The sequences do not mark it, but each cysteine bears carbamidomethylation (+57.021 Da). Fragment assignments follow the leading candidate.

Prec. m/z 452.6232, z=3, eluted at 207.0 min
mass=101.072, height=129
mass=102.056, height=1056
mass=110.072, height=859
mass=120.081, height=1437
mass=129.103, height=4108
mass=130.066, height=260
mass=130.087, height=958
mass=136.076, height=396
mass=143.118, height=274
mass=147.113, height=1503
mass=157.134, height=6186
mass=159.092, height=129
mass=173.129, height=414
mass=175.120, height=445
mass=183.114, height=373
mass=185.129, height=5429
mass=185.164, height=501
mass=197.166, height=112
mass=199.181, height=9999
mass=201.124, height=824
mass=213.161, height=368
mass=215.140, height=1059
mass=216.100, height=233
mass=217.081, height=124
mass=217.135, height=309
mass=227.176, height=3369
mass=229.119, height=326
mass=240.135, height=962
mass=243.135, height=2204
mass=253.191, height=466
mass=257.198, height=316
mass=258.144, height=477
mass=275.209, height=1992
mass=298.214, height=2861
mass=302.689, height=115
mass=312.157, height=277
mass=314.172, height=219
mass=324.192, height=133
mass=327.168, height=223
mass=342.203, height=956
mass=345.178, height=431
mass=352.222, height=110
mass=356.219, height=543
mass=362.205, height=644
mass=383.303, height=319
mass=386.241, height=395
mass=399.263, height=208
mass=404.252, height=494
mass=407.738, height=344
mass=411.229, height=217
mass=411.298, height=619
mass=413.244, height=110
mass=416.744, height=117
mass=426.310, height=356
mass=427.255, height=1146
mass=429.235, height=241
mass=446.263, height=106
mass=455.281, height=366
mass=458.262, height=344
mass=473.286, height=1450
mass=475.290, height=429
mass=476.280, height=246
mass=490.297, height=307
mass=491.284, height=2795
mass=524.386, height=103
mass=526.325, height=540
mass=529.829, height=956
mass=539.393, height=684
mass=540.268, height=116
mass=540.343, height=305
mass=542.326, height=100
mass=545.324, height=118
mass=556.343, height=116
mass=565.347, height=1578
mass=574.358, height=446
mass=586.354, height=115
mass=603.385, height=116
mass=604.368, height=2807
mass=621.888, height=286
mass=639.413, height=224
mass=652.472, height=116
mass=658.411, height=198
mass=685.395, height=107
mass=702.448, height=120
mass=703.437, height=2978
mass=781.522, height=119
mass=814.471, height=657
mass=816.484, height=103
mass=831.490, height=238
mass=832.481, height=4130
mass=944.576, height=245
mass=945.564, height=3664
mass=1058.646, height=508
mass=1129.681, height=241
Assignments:
102.056 E immonium
129.103 y(1)-H2O+
130.087 y(1)-NH3+
147.113 y(1)+
157.134 internal-IA-CO
173.129 internal-LS-CO
183.114 internal-LS-H2O
185.129 internal-IA
185.164 internal-VL-CO
199.181 a(2)+
201.124 internal-LS
213.161 internal-VL
215.140 internal-LE-CO
217.081 internal-SQ[Deamidated]
227.176 b(2)+
229.119 internal-EV
243.135 internal-LE
257.198 y(2)-H2O+
258.144 internal-Q[Deamidated]K
275.209 y(2)+
298.214 b(3)+
302.689 y(5)++
324.192 internal-LEV-H2O
327.168 internal-SQ[Deamidated]K-H2O
342.203 internal-LEV
345.178 internal-SQ[Deamidated]K
352.222 y(6)++
356.219 internal-LLE
383.303 a(4)+
386.241 y(3)-H2O+
404.252 y(3)+
407.738 y(7)-H2O++
411.298 b(4)+
416.744 y(7)++
427.255 internal-ALLE
429.235 internal-EVLS
458.262 internal-LSQ[Deamidated]K
473.286 y(8)++
491.284 y(4)+
524.386 b(5)+
529.829 y(9)++
556.343 y(10)-H2O++
565.347 y(10)++
586.354 y(5)-H2O+
604.368 y(5)+
621.888 y(11)++
703.437 y(6)+
814.471 y(7)-H2O+
832.481 y(7)+
945.564 y(8)+
1058.646 y(9)+
1129.681 y(10)+
Peptide candidates:
- LIALLEVLSQ[Deamidated]KK	confident
Modifications: deamidation on Q10
Elemental formula: C63H114N14O18
Calculated mass: 1354.8436 Da
Bond coverage: 11 of 11
Protein: Filamin-A (FLNA, P21333)

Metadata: Sampled organism(s): Homo sapiens. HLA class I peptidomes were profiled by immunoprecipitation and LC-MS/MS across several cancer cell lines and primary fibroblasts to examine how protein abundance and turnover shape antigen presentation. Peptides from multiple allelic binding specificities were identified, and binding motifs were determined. The sample: material: cells; extract: HLA class I bound peptides (immunoprecipitation); fraction: SCX fraction 3. Fragmentation = HCD.